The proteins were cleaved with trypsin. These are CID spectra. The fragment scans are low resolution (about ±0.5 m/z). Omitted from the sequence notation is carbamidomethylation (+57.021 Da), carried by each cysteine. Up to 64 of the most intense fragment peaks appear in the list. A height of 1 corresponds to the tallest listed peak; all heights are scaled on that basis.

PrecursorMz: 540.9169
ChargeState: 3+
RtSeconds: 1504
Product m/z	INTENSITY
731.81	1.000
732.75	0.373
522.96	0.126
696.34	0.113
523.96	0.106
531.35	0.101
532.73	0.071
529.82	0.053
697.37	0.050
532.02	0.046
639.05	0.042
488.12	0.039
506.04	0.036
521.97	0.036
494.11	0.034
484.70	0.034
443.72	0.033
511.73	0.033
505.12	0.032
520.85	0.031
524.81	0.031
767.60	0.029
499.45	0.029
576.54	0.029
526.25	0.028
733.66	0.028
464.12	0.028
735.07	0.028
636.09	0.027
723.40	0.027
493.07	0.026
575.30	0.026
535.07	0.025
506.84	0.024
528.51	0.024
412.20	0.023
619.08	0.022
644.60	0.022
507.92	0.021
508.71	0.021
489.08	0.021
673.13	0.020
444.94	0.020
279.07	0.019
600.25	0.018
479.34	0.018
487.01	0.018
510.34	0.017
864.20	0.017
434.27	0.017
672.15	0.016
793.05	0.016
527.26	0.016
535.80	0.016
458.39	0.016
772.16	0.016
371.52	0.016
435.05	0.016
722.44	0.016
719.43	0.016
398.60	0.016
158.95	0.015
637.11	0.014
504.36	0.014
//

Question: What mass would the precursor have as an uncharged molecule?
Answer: 1619.729 Da, where the mass equals 3 times (m/z − 1.00728).

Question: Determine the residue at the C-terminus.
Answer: Lysine [K].

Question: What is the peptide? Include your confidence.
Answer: SAANKPGMEVDNEMK
Estimated probability: 99%

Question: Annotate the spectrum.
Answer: b9 2+ = 443.72 | y10 2+ = 575.30 | y12 2+ = 696.34 | y13 2+ = 731.81 | y14 2+ = 767.60

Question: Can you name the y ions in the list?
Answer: y10, y12, y13 and y14.

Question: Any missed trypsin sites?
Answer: The peptide contains none.

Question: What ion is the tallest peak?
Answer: The peak at m/z 731.81 is y13 2+: the last 13 residues (ANKPGMEVDNEMK), charge 2+.

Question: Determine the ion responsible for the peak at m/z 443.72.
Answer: The peak at m/z 443.72 is the ion b9 2+, which here means the first 9 residues (SAANKPGME), charge 2+.